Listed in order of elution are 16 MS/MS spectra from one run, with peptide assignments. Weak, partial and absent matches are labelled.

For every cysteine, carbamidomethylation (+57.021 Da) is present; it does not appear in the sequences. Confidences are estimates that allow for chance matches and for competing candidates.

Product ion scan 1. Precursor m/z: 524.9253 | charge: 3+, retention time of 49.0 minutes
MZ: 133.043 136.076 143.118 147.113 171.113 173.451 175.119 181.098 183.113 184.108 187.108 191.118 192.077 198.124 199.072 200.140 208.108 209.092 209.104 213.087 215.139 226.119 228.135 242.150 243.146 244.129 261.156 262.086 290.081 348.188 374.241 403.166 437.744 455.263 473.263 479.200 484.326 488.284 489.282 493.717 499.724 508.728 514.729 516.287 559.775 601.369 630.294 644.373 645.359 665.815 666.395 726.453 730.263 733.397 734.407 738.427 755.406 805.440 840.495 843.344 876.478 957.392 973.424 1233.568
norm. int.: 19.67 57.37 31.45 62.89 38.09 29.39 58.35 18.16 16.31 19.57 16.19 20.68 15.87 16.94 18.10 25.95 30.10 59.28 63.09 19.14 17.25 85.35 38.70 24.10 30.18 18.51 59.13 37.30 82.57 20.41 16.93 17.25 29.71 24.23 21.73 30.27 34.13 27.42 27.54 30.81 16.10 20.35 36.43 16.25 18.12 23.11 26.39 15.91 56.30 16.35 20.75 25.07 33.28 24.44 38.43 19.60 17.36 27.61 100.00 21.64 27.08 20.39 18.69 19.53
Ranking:
#1 KNPN[Deamidated]GYCHINLNK: 98%
Fragment matches:
147.113: y1
261.156: y2
374.241: y3
488.284: y4
601.369: y5
738.427: y6
559.775: y9^2
1233.568: y10
665.815: y11^2
243.146: b2
244.129: y2-NH3
226.119: b2-NH3
455.263: internal INLN
730.263: internal PN[Deamidated]GYCH
133.043: Imm-C(cam)
136.076: Imm-Y

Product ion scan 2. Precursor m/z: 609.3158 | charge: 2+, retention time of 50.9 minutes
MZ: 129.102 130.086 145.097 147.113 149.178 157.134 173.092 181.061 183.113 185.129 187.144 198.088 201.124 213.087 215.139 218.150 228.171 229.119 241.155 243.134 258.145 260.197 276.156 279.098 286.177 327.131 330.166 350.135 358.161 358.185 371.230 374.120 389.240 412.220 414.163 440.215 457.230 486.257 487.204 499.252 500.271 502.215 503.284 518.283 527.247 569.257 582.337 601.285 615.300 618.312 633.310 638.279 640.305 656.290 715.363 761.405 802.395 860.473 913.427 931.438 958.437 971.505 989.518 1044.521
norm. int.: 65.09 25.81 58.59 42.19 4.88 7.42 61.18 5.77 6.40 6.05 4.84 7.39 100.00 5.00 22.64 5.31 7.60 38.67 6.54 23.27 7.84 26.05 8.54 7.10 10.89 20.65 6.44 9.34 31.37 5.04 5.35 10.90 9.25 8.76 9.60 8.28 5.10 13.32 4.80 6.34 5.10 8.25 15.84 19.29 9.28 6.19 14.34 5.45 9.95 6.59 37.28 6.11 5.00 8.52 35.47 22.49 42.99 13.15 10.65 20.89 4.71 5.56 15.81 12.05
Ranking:
#1 DIEVKN[Deamidated]EELK: 99%
Fragment matches:
147.113: y1
260.197: y2
389.240: y3
518.283: y4
633.310: y5
761.405: y6
860.473: y7
989.518: y8
229.119: b2
358.161: b3
457.230: b4
958.437: b8
129.102: y1-H2O
130.086: y1-NH3
371.230: y3-H2O
500.271: y4-H2O
615.300: y5-H2O
971.505: y8-H2O
486.257: y8-H2O^2
201.124: a2
330.166: a3
215.139: internal IE-CO
228.171: internal VK
243.134: internal IE
374.120: internal N[Deamidated]EE
487.204: internal N[Deamidated]EEL
502.215: internal KN[Deamidated]EE

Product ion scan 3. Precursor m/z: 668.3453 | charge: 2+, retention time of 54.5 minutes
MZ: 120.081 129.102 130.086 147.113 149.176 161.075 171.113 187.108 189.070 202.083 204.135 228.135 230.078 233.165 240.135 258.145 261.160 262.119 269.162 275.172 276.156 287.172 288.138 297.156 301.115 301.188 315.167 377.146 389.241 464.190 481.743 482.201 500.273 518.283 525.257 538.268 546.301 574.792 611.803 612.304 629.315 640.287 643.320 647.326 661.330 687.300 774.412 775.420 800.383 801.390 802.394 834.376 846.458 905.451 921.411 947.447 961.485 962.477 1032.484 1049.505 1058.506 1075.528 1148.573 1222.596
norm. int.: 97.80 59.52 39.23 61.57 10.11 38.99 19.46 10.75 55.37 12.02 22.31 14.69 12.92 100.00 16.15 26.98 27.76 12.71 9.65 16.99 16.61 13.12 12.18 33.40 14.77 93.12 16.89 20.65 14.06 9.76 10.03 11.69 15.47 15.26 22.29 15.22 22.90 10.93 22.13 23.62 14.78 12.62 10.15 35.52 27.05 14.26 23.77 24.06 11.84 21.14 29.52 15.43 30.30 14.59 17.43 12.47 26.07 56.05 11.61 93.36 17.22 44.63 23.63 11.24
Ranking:
#1 IFNN[Deamidated]AKEELEK: 98%
Fragment matches:
147.113: y1
276.156: y2
389.241: y3
518.283: y4
647.326: y5
775.420: y6
846.458: y7
961.485: y8
1075.528: y9
538.268: y9^2
1222.596: y10
611.803: y10^2
261.160: b2
947.447: b8
129.102: y1-H2O
130.086: y1-NH3
258.145: y2-H2O
500.273: y4-H2O
629.315: y5-H2O
1058.506: y9-NH3
233.165: a2
202.083: internal NN[Deamidated]-CO
230.078: internal NN[Deamidated]
262.119: internal FN
301.115: internal NN[Deamidated]A
315.167: internal N[Deamidated]AK
377.146: internal FNN[Deamidated]
120.081: Imm-F
612.304: y10^2+i

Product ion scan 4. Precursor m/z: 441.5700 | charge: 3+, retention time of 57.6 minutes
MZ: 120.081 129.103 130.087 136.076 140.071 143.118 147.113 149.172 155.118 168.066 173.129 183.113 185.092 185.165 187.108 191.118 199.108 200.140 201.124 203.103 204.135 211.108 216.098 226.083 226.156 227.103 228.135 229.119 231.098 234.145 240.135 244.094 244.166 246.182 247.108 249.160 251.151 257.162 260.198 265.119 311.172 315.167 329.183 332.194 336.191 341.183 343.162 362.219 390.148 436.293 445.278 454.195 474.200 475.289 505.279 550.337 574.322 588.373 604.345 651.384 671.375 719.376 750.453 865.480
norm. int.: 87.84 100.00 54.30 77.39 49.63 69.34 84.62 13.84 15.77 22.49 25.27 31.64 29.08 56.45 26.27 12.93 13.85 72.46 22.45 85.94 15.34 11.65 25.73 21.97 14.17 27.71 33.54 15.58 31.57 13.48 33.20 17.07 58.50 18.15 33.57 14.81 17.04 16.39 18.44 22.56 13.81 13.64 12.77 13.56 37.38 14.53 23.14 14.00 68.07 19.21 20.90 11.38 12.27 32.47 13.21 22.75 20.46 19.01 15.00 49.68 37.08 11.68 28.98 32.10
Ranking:
#1 TENLDVTNK[Methyl]FK: 85%
#2 anything else: 15%
Fragment matches:
147.113: y1
436.293: y3
550.337: y4
651.384: y5
750.453: y6
865.480: y7
231.098: b2
129.103: y1-H2O
130.087: y1-NH3
203.103: a2
315.167: internal VTN
343.162: internal NLD
505.279: internal TNK[Methyl]F
120.081: Imm-F

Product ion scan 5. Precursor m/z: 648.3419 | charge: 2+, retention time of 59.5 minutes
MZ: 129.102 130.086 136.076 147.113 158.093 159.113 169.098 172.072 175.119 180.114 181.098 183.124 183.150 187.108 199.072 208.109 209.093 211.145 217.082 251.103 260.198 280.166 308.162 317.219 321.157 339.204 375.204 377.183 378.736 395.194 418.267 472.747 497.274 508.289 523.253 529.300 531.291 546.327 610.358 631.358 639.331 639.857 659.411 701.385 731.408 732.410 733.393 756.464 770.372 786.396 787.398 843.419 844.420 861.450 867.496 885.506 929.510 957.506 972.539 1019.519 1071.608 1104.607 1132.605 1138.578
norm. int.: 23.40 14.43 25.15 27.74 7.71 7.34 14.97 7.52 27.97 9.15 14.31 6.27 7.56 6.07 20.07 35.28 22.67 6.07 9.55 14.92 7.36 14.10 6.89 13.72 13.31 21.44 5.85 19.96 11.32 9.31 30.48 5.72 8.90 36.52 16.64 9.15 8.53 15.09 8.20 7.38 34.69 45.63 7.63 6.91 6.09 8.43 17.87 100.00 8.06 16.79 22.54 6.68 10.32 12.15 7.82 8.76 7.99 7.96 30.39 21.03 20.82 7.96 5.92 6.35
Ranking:
#1 RACLVADGIYR at M+2: 55%
#2 anything else: 45%
Fragment matches:
175.119: y1
508.289: y4
786.396: b7
843.419: b8
158.093: y1-NH3
321.157: y2-NH3
136.076: Imm-Y
787.398: b7+i
844.420: b8+i

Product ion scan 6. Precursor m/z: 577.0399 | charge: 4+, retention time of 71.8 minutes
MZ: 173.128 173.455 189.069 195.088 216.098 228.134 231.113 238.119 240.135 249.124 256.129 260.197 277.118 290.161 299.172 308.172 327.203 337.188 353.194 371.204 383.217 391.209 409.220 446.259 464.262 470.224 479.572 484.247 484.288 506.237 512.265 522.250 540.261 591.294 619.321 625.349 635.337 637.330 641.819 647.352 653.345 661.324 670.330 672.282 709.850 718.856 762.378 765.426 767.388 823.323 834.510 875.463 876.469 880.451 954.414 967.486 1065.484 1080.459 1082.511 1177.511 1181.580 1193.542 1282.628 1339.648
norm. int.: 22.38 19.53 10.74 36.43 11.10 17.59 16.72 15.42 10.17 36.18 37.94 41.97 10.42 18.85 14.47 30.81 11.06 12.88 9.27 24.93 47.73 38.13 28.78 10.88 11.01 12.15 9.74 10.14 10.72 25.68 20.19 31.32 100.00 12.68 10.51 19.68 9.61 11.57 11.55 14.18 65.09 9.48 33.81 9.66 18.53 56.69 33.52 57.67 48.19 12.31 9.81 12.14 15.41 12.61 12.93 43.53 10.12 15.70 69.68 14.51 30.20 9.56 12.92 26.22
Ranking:
#1 HGITMLNTPGTVDSDYRGELK at M+1: 99%
Fragment matches:
260.197: y2
446.259: y4
765.426: y6
383.217: y6^2
880.451: y7
967.486: y8
484.247: y8^2
1082.511: y9
1181.580: y10
591.294: y10^2
1282.628: y11
641.819: y11^2
1339.648: y12
670.330: y12^2
718.856: y13^2
479.572: y13^3
195.088: b2
308.172: b3
409.220: b4
540.261: b5
653.345: b6
767.388: b7
1065.484: y9-NH3
661.324: y12-H2O^2
709.850: y13-H2O^2
290.161: b3-H2O
391.209: b4-H2O
522.250: b5-H2O
635.337: b6-H2O
512.265: a5
625.349: a6
216.098: internal NT
228.134: internal LN
238.119: internal TPG-H2O
256.129: internal TPG
470.224: internal PGTVD
506.237: internal YRGE

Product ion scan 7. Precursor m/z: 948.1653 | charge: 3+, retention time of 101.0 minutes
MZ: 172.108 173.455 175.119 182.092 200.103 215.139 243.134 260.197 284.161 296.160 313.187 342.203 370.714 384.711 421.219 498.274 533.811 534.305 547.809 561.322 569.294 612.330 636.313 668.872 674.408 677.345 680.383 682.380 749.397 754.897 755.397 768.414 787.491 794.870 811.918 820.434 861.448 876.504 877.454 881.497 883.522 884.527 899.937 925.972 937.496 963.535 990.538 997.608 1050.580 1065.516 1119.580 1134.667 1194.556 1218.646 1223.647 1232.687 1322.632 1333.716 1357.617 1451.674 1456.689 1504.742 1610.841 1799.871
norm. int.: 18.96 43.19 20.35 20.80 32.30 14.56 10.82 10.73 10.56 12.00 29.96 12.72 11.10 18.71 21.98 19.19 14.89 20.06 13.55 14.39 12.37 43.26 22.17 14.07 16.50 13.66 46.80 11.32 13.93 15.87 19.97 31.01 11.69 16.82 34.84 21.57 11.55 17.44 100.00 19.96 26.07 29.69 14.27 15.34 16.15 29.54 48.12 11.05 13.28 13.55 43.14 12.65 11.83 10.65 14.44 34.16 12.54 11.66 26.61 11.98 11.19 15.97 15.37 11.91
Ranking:
#1 TYRIPHIGGVEIGDNVEIGALTTVCR at M+2: 99%
Fragment matches:
175.119: y1
636.313: y5
749.397: y6
820.434: y7
877.454: y8
990.538: y9
1119.580: y10
1218.646: y11
1504.742: y14
421.219: b3
534.305: b4
768.414: b6
384.711: b6^2
881.497: b7
498.274: b9^2
547.809: b10^2
1223.647: b11
612.330: b11^2
668.872: b12^2
754.897: b14^2
811.918: b15^2
861.448: b16^2
925.972: b17^2
215.139: internal LT
243.134: internal EI
342.203: internal VEI
755.397: b14^2+i

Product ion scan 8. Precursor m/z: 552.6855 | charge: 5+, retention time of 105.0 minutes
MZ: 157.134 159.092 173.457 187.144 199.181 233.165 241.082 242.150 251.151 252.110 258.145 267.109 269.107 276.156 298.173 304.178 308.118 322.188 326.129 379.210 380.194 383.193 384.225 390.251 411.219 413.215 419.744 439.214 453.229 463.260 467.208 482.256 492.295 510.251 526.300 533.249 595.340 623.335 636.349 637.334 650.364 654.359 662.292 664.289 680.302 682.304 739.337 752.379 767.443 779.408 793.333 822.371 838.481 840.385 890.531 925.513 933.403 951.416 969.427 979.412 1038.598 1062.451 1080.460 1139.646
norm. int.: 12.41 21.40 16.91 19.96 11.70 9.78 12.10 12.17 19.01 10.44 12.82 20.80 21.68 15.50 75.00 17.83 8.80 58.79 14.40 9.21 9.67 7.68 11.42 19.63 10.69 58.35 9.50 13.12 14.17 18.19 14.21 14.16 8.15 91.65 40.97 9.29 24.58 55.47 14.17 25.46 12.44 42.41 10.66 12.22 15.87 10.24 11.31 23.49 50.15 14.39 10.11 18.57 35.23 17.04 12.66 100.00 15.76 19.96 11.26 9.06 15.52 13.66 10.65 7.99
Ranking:
#1 ALHMGIEEGINHMWTISALQLHEK at M+1: 95%
Fragment matches:
276.156: y2
413.215: y3
526.300: y4
654.359: y5
767.443: y6
384.225: y6^2
838.481: y7
419.744: y7^2
925.513: y8
463.260: y8^2
1038.598: y9
1139.646: y10
322.188: b3
453.229: b4
510.251: b5
623.335: b6
752.379: b7
258.145: y2-H2O
636.349: y5-H2O
637.334: y5-NH3
304.178: b3-H2O
157.134: a2
482.256: a5
595.340: a6
242.150: internal LQ
251.151: internal LH
252.110: internal NH
267.109: internal HE
269.107: internal HM
326.129: internal HMG
379.210: internal QLH
380.194: internal LHE
439.214: internal LHMG
492.295: internal LQLH
159.092: Imm-W

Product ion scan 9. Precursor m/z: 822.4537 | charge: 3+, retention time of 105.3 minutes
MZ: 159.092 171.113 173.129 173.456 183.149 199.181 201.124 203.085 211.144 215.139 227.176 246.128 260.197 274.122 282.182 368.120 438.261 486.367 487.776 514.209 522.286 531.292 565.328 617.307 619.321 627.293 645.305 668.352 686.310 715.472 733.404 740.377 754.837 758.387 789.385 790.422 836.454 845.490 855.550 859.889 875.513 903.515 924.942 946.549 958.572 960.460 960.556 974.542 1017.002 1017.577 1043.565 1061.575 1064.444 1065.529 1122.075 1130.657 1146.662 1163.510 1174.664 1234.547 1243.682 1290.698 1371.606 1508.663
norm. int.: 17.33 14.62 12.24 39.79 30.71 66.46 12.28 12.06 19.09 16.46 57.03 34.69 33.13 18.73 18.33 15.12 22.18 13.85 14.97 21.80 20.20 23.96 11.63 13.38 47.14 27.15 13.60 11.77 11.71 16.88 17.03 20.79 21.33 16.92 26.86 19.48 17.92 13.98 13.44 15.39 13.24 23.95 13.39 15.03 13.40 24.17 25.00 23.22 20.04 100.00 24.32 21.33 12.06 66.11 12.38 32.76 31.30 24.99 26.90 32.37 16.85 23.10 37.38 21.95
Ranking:
#1 KRGVEYGLASLCIGGGMGTALILK at M+1: 99%
Fragment matches:
260.197: y2
486.367: y4
715.472: y7
960.556: y10
1017.577: y11
1130.657: y12
1290.698: y13
733.404: b6
790.422: b7
903.515: b8
974.542: b9
487.776: b9^2
1061.575: b10
531.292: b10^2
1174.664: b11
1043.565: b10-H2O
522.286: b10-H2O^2
875.513: a8
946.549: a9
1146.662: a11

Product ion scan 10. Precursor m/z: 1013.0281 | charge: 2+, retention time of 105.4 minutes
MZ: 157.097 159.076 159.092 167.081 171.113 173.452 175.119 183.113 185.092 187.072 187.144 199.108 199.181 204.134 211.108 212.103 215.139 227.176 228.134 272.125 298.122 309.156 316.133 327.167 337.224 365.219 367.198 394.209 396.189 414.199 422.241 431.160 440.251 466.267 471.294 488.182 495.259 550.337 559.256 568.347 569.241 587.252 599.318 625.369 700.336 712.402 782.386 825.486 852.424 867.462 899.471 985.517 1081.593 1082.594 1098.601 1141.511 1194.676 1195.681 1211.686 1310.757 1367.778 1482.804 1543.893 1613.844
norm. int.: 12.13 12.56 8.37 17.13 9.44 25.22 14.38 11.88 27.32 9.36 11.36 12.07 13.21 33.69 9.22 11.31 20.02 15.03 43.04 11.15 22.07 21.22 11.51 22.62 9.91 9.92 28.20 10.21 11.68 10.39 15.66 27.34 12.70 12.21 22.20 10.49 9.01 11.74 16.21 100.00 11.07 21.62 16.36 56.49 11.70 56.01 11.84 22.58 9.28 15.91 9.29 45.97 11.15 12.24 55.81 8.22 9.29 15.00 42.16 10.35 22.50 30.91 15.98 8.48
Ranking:
#1 LNPSMN[Deamidated]GVILCLSGPPGIGK: 99%
Fragment matches:
204.134: y2
471.294: y5
568.347: y6
625.369: y7
712.402: y8
825.486: y9
985.517: y10
1098.601: y11
1211.686: y12
1310.757: y13
1367.778: y14
1482.804: y15
1613.844: y16
899.471: y18^2
228.134: b2
211.108: b2-NH3
394.209: b4-H2O
157.097: internal GV
167.081: internal PS-H2O
171.113: internal GI
185.092: internal PS
199.181: internal IL-CO
212.103: internal NP
227.176: internal IL
272.125: internal N[Deamidated]GV
298.122: internal PSM-H2O
309.156: internal GPPG
316.133: internal PSM
365.219: internal PPGI
422.241: internal PPGIG
431.160: internal PSMN[Deamidated]
488.182: internal PSMN[Deamidated]G
587.252: internal PSMN[Deamidated]GV

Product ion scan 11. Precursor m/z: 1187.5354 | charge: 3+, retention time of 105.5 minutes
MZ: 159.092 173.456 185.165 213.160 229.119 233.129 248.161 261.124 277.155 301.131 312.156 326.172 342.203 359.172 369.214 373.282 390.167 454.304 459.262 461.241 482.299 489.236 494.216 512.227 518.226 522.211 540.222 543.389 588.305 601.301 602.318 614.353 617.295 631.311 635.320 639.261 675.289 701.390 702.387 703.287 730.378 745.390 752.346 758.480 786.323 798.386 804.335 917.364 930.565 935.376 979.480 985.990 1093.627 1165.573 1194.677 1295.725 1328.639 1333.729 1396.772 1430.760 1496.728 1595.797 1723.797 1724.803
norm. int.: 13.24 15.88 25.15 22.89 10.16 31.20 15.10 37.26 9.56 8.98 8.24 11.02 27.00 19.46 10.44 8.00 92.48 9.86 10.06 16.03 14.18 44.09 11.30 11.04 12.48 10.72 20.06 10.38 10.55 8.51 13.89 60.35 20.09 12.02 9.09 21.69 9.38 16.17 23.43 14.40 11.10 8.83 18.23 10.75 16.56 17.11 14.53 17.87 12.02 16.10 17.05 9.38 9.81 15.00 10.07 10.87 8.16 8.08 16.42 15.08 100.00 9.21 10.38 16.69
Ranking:
#1 ESWHYTMPFNIEN[Deamidated]GKPLNEDIEDYCNITK at M+2: 70%
#2 ESWHYTMPFN[Deamidated]IENGKPLNEDIEDYCNITK at M+2: 10%
#3 ESWHYTMPFNIENGKPLN[Deamidated]EDIEDYCNITK at M+2: 5%
#4 anything else: 15%
Fragment matches for the leading candidate:
248.161: y2
635.320: y5
798.386: y6
1723.797: y14
540.222: b4
703.287: b5
804.335: b6
935.376: b7
522.211: b4-H2O
786.323: b6-H2O
917.364: b7-H2O
512.227: a4
675.289: a5
159.092: Imm-W
1724.803: y14+i

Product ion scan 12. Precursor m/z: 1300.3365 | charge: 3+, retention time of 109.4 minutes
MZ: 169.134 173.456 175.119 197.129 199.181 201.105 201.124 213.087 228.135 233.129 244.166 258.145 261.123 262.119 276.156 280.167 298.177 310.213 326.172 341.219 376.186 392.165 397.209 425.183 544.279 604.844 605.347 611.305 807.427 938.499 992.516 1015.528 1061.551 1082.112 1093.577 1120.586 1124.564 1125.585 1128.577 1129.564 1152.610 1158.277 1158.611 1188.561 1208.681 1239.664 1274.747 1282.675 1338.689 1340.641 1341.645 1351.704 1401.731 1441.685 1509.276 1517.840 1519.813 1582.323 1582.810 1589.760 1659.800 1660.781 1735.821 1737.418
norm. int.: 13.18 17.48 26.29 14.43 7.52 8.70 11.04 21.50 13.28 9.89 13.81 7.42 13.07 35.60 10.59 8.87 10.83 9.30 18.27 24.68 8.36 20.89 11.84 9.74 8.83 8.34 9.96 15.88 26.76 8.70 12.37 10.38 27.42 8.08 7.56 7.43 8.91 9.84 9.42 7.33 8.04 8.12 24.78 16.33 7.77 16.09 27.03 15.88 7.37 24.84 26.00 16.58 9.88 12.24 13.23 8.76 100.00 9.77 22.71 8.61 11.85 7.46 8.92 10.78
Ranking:
#1 FNYPVIFDVTHSVQ[Deamidated]KPGGLGTATSGDREYVYPLLR at M+1: 60%
#2 FNYPVIFDVTHSVQKPGGLGTATSGDREYVYPLLR at M+2: 25%
Fragment matches for the leading candidate:
175.119: y1
1208.681: y9
604.844: y9^2
1061.551: y20^2
1239.664: y23^2
1351.704: y25^2
1509.276: y28^2
1582.810: y29^2
1737.418: y32^2
1158.611: y32^3
262.119: b2
425.183: b3
228.135: internal GGL
310.213: internal PVI
376.186: internal IFD
605.347: y9^2+i

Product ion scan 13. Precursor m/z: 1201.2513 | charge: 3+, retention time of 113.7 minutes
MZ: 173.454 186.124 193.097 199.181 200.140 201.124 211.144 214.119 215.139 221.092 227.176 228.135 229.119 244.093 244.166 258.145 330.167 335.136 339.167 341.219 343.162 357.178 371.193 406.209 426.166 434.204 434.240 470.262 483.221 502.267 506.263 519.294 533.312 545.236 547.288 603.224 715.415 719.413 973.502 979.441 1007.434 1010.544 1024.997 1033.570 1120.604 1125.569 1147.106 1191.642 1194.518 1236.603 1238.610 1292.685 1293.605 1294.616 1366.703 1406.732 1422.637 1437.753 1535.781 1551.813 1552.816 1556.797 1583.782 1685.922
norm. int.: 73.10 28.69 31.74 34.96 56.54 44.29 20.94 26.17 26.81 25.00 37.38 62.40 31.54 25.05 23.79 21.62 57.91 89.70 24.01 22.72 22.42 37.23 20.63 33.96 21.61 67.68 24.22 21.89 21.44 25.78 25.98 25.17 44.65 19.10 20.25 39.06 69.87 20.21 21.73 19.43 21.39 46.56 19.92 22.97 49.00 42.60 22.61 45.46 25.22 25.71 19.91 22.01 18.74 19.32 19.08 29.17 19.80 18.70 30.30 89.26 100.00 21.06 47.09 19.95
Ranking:
#1 GYNVLQPM[Oxidation]GWDSFGLPAENAAIQN[Deamidated]GTHPAIWTK at M+1: 90%
Fragment matches:
434.240: y3
715.415: y6
1010.544: y9
1125.569: y10
1366.703: y12
1437.753: y13
221.092: b2
335.136: b3
434.204: b4
547.288: b5
1236.603: y11-NH3
193.097: a2
406.209: a4
519.294: a5
341.219: internal VLQ
357.178: internal IQN[Deamidated]
483.221: internal PAENA
603.224: internal PM[Oxidation]GWD

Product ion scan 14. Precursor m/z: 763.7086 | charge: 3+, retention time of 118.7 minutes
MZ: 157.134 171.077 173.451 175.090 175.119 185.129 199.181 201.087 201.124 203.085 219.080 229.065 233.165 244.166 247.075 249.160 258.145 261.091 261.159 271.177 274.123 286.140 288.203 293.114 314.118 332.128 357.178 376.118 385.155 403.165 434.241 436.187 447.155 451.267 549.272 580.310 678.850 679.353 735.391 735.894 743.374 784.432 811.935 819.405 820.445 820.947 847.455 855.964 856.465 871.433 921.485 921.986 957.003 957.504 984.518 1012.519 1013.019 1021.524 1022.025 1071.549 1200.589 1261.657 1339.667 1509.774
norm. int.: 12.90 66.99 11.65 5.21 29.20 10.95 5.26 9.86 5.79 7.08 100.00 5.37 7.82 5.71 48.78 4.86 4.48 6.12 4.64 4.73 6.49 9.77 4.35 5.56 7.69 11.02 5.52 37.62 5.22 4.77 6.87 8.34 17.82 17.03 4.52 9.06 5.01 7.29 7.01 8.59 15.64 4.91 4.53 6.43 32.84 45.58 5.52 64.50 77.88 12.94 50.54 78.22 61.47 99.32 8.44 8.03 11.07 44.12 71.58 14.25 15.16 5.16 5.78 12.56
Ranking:
#1 DMEAMAIGLRESLQYEYIR at M+1: 99%
Fragment matches:
175.119: y1
288.203: y2
451.267: y3
580.310: y4
743.374: y5
871.433: y6
984.518: y7
1071.549: y8
1200.589: y9
678.850: y10^2
735.391: y11^2
820.445: y13^2
855.964: y14^2
921.485: y15^2
957.003: y16^2
1021.524: y17^2
247.075: b2
376.118: b3
447.155: b4
271.177: y2-NH3
434.241: y3-NH3
1339.667: y10-NH3
1509.774: y12-NH3
811.935: y13-NH3^2
847.455: y14-NH3^2
1012.519: y17-H2O^2
1013.019: y17-NH3^2
229.065: b2-H2O
219.080: a2
157.134: internal AI-CO
175.090: internal AM-CO
185.129: internal AI
201.087: internal EA
201.124: internal SL
203.085: internal AM
261.091: internal ME
274.123: internal AMA
293.114: internal YE
314.118: internal MEA-H2O
332.128: internal MEA
403.165: internal EAMA
679.353: y10^2+i
735.894: y11^2+i
820.947: y13^2+i
856.465: y14^2+i
921.986: y15^2+i
957.504: y16^2+i
1022.025: y17^2+i

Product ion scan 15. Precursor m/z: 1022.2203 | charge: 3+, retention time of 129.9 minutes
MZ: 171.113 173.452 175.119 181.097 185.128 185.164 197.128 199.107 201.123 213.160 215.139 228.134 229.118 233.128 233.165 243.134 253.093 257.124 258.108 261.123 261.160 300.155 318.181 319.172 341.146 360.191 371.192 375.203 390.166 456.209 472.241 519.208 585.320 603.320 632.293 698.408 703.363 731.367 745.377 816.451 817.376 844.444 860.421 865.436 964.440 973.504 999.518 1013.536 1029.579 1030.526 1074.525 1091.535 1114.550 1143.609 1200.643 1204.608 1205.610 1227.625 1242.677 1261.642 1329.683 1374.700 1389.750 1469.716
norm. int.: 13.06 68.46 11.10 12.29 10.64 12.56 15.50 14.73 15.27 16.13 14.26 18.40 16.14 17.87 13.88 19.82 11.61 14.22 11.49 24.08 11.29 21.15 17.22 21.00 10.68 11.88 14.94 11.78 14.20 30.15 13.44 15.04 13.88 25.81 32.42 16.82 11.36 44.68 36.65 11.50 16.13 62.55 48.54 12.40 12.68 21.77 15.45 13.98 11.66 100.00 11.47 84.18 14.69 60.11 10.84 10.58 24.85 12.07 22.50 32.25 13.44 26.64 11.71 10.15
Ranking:
#1 KVEDIIKDPYVLEFLGLPENTNFLEK at M+1: 90%
Fragment matches:
865.436: y7
1091.535: y9
1204.608: y10
1261.642: y11
1374.700: y12
1013.536: y17^2
472.241: b4
585.320: b5
698.408: b6
1074.525: y9-NH3
1329.683: b23-NH3^2
1205.610: y10+i

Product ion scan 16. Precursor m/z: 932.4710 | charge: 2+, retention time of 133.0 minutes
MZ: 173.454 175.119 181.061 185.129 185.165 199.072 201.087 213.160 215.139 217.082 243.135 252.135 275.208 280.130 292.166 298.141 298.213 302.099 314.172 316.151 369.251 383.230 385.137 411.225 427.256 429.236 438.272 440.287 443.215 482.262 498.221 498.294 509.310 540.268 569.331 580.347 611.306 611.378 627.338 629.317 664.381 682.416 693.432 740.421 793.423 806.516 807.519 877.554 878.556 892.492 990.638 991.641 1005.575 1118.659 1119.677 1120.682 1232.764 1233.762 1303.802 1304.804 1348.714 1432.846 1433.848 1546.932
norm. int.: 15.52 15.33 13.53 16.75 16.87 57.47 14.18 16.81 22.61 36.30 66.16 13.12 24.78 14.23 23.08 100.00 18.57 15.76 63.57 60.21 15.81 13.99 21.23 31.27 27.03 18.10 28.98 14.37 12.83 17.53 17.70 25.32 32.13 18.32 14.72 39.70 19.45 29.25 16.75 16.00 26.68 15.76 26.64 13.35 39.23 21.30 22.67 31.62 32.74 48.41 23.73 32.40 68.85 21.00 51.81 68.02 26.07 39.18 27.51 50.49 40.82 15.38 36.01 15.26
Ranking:
#1 N[Deamidated]GETLDDILVEAFATVR: 98%
Fragment matches:
175.119: y1
664.381: y6
793.423: y7
892.492: y8
1005.575: y9
1118.659: y10
1348.714: y12
302.099: b3
385.137: b4-H2O
498.221: b5-H2O

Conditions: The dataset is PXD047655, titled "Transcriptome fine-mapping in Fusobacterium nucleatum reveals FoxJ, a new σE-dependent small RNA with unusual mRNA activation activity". The sample was obtained from Fusobacterium nucleatum subsp. nucleatum ATCC 23726. The study maps transcript 5' and 3' ends in Fusobacterium nucleatum and characterises FoxJ, a sigma E-dependent small RNA. Proteomics compared cells overexpressing FoxJ from a plasmid with empty-plasmid controls, by analysis of an excised SDS gel band and by label-free total proteome analysis. The sample: strain: ATCC 23726; material: cells; genome: NZ_CP028109.1. The proteins had been digested by trypsin. Spectra were recorded on Orbitrap Fusion using HCD fragmentation.